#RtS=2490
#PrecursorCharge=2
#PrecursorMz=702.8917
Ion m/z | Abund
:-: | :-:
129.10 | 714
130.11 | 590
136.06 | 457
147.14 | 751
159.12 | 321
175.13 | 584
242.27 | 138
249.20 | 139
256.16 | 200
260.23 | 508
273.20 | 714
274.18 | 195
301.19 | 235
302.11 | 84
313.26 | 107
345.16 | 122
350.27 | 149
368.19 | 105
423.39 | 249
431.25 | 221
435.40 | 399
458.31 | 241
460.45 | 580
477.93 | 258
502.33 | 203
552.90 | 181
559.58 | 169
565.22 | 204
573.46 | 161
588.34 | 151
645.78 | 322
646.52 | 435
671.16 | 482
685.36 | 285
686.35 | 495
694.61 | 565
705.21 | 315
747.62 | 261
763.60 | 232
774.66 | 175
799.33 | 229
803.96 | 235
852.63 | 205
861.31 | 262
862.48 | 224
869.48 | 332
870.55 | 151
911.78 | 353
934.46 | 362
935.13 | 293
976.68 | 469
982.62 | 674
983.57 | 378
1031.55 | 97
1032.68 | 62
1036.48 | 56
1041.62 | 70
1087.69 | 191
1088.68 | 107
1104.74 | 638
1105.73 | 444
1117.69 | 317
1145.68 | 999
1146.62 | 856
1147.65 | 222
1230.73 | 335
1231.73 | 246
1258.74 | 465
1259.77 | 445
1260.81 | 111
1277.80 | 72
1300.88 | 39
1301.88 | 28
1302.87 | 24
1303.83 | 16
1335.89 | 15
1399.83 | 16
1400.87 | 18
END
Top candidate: NWQNVRALYIK
Est. probability: 99%
Competing matches: -
Modified residues: none | Elemental formula: C65H101N19O16 | Calculated mass: 1403.7674 Da | Precursor mass error: +1.1 ppm | Protein's organism: Homo sapiens | Order not fixed by the main ion series: N1-W2, N4-V5, R6-A7
Assignments: 129.10 (y(1)-H2O) | 136.06 (immonium Y) | 147.14 (y(1)) | 159.12 (immonium W) | 242.27 (y(2)-H2O) | 260.23 (y(2)) | 273.20 (a(2)) | 301.19 (b(2)) | 423.39 (y(3)) | 435.40 (b(7)(2+)) | 552.90 (y(9)(2+)) | 573.46 (b(9)(2+)) | 763.60 (y(6)) | 869.48 (b(7)) | 870.55 (b(7) iso1) | 976.68 (y(8)) | 982.62 (b(8)) | 983.57 (b(8) iso1) | 1087.69 (y(9)-NH3) | 1088.68 (y(9)-NH3 iso1) | 1104.74 (y(9)) | 1105.73 (y(9) iso1) | 1145.68 (b(9)) | 1146.62 (b(9) iso1) | 1258.74 (b(10)) | 1259.77 (b(10) iso1)

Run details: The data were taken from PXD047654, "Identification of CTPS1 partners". Material from Homo sapiens was analysed. Sample conditions: strain: HEK293T; material: cells; extract: GFP-Trap immunoprecipitate, on-bead tryptic digest. Digested with trypsin. Acquisition: HCD on Orbitrap Fusion. Fragment tolerance: 0.5 m/z.